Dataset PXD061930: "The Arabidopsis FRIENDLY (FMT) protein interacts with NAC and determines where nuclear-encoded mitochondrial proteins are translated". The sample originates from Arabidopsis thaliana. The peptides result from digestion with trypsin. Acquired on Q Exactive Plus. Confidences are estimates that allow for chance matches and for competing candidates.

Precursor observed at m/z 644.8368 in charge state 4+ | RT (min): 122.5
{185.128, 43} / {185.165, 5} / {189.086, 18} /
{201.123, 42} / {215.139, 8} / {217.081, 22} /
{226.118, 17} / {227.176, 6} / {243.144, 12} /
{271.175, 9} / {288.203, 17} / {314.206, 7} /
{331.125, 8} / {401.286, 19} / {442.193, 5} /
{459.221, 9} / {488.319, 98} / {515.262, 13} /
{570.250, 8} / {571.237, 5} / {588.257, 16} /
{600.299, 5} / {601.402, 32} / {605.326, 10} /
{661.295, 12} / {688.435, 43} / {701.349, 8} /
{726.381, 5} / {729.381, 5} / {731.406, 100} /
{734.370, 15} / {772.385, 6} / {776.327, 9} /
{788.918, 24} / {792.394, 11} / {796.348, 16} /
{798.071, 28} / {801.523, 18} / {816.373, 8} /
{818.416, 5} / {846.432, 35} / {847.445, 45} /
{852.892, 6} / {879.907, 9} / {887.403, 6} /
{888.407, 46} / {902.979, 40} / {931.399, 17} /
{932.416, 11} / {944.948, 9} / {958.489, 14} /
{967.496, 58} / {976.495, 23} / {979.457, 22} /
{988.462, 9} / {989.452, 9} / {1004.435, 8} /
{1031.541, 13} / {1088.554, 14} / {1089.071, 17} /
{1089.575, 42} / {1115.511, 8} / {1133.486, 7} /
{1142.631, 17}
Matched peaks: b2 (185.128) | internal-SE-CO (189.086) | internal-IS (201.123) | internal-SE (217.081) | internal-LL (227.176) | internal-NK (243.144) | y2-NH3 (271.175) | y2 (288.203) | internal-ISL (314.206) | internal-SEN (331.125) | y3 (401.286) | internal-SENK (459.221) | y4 (488.319) | y5 (601.402) | y6 (688.435) | y12++ (731.406) | b7 (772.385) | y13++ (788.918) | y20+++ (798.071) | y7 (801.523) | y14++ (846.432) | b15++ (888.407) | y15++ (902.979) | b16++ (944.948) | y16-H2O++ (958.489) | y16++ (967.496) | b17-H2O++ (979.457) | b17++ (988.462) | y17++ (1031.541) | b10 (1115.511) | y10 (1142.631)
Peptide matches:
#1 AISENKELDDYRPEDISLSLLR: very strong
Mods: none; Formula: C111H182N30O40; Monoisotopic mass: 2575.3130 Da; Matched intensity: 67%; Bond coverage: 14 of 21; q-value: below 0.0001